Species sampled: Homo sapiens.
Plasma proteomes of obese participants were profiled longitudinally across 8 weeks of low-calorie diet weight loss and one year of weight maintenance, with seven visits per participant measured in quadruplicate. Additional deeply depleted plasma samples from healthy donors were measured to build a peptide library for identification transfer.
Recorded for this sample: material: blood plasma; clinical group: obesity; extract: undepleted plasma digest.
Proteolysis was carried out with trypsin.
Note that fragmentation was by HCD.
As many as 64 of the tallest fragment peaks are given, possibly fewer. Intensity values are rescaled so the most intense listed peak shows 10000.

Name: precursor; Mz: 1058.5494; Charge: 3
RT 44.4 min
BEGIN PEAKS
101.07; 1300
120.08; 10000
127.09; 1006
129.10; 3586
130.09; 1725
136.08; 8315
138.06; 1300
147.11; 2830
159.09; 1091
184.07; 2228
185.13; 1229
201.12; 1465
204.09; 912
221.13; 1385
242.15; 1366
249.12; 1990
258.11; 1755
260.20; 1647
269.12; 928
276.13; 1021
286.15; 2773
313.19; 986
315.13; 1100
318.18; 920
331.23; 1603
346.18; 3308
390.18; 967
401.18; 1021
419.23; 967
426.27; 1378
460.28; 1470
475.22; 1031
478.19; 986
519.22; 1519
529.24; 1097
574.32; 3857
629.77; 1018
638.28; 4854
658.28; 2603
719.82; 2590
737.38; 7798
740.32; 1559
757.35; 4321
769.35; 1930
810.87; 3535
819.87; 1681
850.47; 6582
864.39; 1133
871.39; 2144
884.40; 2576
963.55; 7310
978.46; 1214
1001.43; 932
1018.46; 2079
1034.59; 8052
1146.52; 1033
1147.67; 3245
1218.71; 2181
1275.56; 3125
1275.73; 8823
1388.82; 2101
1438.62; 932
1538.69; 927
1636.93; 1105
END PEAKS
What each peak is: {"147.11": "y1", "260.20": "y2", "331.23": "y3", "460.28": "y4", "574.32": "y5", "737.38": "y6", "850.47": "y7", "963.55": "y8", "1034.59": "y9", "1147.67": "y10", "1218.71": "y11", "1275.73": "y12", "1388.82": "y13", "1636.93": "y15", "286.15": "b2", "401.18": "b3", "529.24": "b4", "658.28": "b5", "757.35": "b6", "871.39": "b7", "1018.46": "b8", "1146.52": "b9", "1275.56": "b10", "638.28": "b10^2+", "1438.62": "b11", "719.82": "b11^2+", "769.35": "b12^2+", "819.87": "b13^2+", "978.46": "b16^2+", "129.10": "y1-H2O", "130.09": "y1-NH3", "269.12": "b2-NH3", "740.32": "b6-NH3", "1001.43": "b8-NH3", "629.77": "b10-NH3^2+", "810.87": "b13-H2O^2+", "884.40": "b14-H2O^2+", "185.13": "int. AL", "201.12": "int. VT", "221.13": "int. TF-CO", "242.15": "int. LGA", "249.12": "int. TF", "258.11": "int. QE", "276.13": "int. FQ", "313.19": "int. GALA", "315.13": "int. NEA", "318.18": "int. FLG", "390.18": "int. NFQ", "419.23": "int. TFLG", "478.19": "int. YNEA", "519.22": "int. NFQE", "101.07": "immonium Q", "120.08": "immonium F", "136.08": "immonium Y"}
Proposed peptides: {"[+43.0058]-NKDQEVNFQEYVTFLGALALIYNEALK": "99%"}
Modified residues: carbamylation on the N-terminus
Theoretical neutral mass: 3172.6081 Da
Precursor mass error: +5.8 ppm
Measured neutral mass: 3172.626 Da
Order taken from the database: N1-K2